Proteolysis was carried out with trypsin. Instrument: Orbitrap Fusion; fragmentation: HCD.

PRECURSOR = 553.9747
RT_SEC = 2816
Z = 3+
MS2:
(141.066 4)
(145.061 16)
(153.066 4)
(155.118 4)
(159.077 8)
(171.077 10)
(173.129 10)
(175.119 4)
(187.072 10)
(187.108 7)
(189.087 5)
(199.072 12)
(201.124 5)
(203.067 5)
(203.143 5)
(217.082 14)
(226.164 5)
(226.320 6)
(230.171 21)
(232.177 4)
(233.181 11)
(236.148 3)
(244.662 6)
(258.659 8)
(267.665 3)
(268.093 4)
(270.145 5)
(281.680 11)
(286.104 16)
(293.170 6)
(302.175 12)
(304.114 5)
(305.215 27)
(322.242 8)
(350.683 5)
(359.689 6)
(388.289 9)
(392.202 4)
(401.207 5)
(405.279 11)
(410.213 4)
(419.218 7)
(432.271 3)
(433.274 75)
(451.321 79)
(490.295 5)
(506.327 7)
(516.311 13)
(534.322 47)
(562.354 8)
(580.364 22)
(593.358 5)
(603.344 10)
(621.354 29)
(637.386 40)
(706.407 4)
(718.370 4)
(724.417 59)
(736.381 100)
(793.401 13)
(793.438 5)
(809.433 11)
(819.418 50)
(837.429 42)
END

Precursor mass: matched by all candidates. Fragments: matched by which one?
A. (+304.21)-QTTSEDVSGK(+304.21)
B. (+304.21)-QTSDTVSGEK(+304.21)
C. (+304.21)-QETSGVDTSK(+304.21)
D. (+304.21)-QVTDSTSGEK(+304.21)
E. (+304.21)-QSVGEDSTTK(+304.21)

Result: B, (+304.21)-QTSDTVSGEK(+304.21).

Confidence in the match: high, 99%
Assignments:
- 145.061: SG internal
- 159.077: GE-CO internal
- 171.077: TS-H2O internal
- 173.129: TV-CO internal
- 187.072: GE internal
- 187.108: VS internal
- 189.087: TS internal
- 199.072: DT-H2O internal
- 201.124: TV internal
- 203.067: SD internal
- 217.082: DT internal
- 226.164: y1^2+
- 281.680: y2-H2O^2+
- 286.104: TSD-H2O internal
- 304.114: TSD internal
- 305.215: whole tag
- 405.279: a1
- 433.274: b1
- 451.321: y1
- 506.327: a2
- 516.311: b2-H2O
- 534.322: b2
- 562.354: y2-H2O
- 580.364: y2
- 593.358: a3
- 603.344: b3-H2O
- 621.354: b3
- 637.386: y3
- 706.407: y4-H2O
- 718.370: b4-H2O
- 724.417: y4
- 736.381: b4
- 809.433: a5
- 819.418: b5-H2O
- 837.429: b5